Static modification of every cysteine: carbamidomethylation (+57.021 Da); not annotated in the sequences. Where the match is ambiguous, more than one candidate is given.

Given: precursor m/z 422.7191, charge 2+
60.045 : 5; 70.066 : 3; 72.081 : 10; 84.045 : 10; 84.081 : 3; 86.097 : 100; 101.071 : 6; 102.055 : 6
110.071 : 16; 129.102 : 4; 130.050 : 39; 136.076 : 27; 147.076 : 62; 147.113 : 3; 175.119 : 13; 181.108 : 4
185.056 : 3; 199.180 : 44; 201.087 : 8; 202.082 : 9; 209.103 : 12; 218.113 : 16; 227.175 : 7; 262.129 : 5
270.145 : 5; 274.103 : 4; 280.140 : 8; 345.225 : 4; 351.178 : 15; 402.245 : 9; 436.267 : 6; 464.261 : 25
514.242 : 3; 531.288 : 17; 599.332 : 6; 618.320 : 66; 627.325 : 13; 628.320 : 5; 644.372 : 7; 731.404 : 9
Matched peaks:
y1 +Q	147.076
y2 +A	218.113
b2 +HA	209.103
b3 +A	280.140
b4 +A	351.178
b5 +L	464.261
b6 +Y	627.325
y1-NH3	130.050
y2-NH3	201.087
b3-H2O	262.129
a2	181.108
a5	436.267
a6	599.332
Q-NH3 immonium	84.045
L/I immonium	86.097
Q immonium	101.071
H immonium	110.071
Y immonium	136.076
Interpretation: HAAALYAQ, probability 99%
PTMs: none; Theoretical neutral mass: 843.4239 Da; Error: -0.3 ppm; Explained intensity: 61%; Bond coverage: 6 of 7; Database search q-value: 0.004; Residues whose order the peaks leave open: H1-A2

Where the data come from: Conditions of this sample: organism: bacterioplankton community (unclassified bacteria); material: seawater, 0.2-3 µm filter fraction (free-living bacteria); setting: coastal North Sea, 1 m depth, spring phytoplankton bloom; time: sampling day 7; time of day: 9 pm (late); fraction: gel slice 19. The proteins underwent trypsin digestion. Instrument and fragmentation method: Q Exactive, HCD.